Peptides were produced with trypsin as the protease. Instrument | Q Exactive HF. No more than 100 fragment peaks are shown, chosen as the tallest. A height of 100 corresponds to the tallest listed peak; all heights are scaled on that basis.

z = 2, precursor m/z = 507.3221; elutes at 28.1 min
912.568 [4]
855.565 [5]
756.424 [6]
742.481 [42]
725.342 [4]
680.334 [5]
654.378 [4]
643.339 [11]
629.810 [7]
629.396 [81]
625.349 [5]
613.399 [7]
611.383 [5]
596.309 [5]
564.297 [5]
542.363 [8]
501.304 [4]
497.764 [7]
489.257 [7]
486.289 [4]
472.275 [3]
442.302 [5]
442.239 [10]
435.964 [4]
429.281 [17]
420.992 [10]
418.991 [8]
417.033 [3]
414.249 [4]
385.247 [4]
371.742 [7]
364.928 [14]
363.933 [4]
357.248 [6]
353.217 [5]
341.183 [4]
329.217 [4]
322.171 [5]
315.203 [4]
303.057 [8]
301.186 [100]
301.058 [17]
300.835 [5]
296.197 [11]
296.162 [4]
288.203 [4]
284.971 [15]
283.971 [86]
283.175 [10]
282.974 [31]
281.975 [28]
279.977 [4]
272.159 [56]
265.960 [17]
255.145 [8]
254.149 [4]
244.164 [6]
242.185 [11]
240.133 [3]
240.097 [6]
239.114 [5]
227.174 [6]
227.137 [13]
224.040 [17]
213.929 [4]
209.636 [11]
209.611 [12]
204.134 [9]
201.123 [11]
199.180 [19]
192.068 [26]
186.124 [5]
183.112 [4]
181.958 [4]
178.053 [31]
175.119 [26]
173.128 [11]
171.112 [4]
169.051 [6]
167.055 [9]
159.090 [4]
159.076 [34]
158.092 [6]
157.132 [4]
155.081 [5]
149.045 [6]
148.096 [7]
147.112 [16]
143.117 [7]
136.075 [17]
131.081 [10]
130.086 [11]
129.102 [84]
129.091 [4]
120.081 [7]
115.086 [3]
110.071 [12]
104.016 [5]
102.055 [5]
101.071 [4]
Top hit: TGLISLKPGK (99%)
Chemical formula: C46H84N12O13
Backbone bonds with an ion: 8 of 9
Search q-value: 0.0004
Observed mass: 1012.630 Da
Residues whose order the peaks leave open: T1-G2
Peak assignments:
129.102 y1-H2O
130.086 y1-NH3
131.081 a2
147.112 y1
159.076 b2
186.124 y2-H2O
204.134 y2
244.164 a3
254.149 b3-H2O
272.159 b3
283.175 y3-H2O
301.186 y3
315.203 y6++
329.217 internal SLK
357.248 a4
371.742 y7++
385.247 b4
429.281 y4
442.302 internal ISLK
472.275 b5
542.363 y5
611.383 y6-H2O
629.396 y6
742.481 y7
855.565 y8